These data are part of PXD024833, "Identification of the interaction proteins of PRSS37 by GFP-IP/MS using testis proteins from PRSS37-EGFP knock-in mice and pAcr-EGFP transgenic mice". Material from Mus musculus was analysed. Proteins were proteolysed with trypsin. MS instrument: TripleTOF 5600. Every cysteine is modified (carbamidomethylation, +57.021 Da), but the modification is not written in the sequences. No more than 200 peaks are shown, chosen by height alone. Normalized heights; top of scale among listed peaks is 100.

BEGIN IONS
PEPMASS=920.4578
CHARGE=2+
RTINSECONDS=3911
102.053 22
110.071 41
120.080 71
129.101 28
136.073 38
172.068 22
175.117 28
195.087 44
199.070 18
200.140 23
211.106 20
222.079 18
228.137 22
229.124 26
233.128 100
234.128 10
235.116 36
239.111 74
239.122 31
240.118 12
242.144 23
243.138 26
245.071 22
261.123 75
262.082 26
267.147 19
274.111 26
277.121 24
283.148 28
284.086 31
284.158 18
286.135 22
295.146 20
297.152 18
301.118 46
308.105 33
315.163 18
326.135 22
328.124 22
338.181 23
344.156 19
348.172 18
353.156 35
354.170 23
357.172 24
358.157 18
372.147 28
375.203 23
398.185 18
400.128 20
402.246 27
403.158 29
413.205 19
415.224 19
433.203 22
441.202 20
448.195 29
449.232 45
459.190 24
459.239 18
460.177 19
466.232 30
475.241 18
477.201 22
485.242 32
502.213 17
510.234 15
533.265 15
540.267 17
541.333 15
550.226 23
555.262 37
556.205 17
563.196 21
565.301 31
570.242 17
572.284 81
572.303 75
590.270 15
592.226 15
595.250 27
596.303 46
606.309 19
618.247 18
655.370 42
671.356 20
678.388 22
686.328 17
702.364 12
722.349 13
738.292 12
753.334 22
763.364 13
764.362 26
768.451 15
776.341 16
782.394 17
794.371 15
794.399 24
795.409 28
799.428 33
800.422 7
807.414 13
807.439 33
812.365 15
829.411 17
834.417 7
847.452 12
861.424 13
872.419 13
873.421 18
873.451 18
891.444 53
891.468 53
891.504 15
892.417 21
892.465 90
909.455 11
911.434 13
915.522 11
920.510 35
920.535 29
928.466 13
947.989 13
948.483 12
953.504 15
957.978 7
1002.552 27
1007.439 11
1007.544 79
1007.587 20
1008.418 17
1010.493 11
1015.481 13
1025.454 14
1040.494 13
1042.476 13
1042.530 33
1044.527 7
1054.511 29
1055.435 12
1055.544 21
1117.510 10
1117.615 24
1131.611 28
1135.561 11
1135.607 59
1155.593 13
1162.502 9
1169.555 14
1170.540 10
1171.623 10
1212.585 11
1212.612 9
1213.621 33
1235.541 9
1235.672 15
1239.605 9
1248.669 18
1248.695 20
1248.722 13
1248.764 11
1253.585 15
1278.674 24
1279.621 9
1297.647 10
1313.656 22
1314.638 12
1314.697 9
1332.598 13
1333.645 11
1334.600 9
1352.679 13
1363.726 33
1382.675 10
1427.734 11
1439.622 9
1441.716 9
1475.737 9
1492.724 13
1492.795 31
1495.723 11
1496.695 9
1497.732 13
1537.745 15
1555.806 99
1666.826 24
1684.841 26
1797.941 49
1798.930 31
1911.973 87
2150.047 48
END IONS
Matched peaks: y1+ = 175.117, y3+ = 402.246, y4+ = 565.301, y5+ = 678.388, y6+ = 807.439, y8+ = 1007.544, y9+ = 1135.607, y10+ = 1248.695, y11+ = 1363.726, b2+ = 261.123, b4+ = 477.201, b5+ = 592.226, b10+ = 1162.502, y9-H2O+ = 1117.615, y12-NH3+ = 1475.737, b3-CH4SO+ = 284.158, b4-CH4SO+ = 413.205, b4-H2O+ = 459.190, b9-H2O+ = 1015.481, a2+ = 233.128, imm. E = 102.053, imm. Y = 136.073
Ranking: {"M(ox)LSEDLQSLELYINR": "almost certain, 99%"}
Mods: oxidation on M1 | Intensity explained: 16% | Backbone bonds with an ion: 10 of 14 | Observed mass: 1838.901 Da | Residues the ladder does not order: M1-L2, S3-E4, S8-L9, I13-N14